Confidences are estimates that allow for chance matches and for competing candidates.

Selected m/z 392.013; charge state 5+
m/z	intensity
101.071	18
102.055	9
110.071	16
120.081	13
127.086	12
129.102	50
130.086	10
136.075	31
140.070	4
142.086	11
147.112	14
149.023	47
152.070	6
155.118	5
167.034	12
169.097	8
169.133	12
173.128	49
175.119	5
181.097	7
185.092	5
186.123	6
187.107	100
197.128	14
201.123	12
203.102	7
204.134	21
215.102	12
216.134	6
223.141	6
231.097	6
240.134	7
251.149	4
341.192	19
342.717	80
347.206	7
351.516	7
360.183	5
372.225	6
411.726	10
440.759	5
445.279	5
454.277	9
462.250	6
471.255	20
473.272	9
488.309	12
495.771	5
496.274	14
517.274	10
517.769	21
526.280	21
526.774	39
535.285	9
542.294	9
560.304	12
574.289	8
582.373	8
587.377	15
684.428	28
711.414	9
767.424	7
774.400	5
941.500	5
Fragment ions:
| m/z | ion |
|---|---|
| 147.112 | y1 +K |
| 204.134 | y2 +G |
| 341.192 | y3 +H |
| 454.277 | y4 +I |
| 582.373 | y5 +K |
| 711.414 | y6 +E |
| 941.500 | y8 +TE |
| 471.255 | y8++ |
| 535.285 | y9++ +Q |
| 215.102 | b2 +DV |
| 774.400 | b8 |
| 129.102 | y1-H2O |
| 130.086 | y1-NH3 |
| 186.123 | y2-H2O |
| 347.206 | y6-H2O++ |
| 411.726 | y7-H2O++ |
| 462.250 | y8-H2O++ |
| 526.280 | y9-H2O++ |
| 526.774 | y9-NH3++ |
| 187.107 | a2 |
| 372.225 | int. VSKG |
| 101.071 | Q immonium |
| 102.055 | E immonium |
| 110.071 | H immonium |
Match: DVSKGSISIQTEEKIHGK (0.99)
Modifications: none; Theoretical neutral mass: 1955.0324 Da; Backbone bonds with an ion: 10 of 17; Protein match: Semenogelin-2 (SEMG2, Q02383); Location: 308-325; Taxon: Homo sapiens; Residues the ladder does not order: D1-V2, S3-S8, T11-E12

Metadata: Organism: Homo sapiens. The sample: material: ejaculated spermatozoa. Enzyme: trypsin. MS2 fragmentation method: HCD.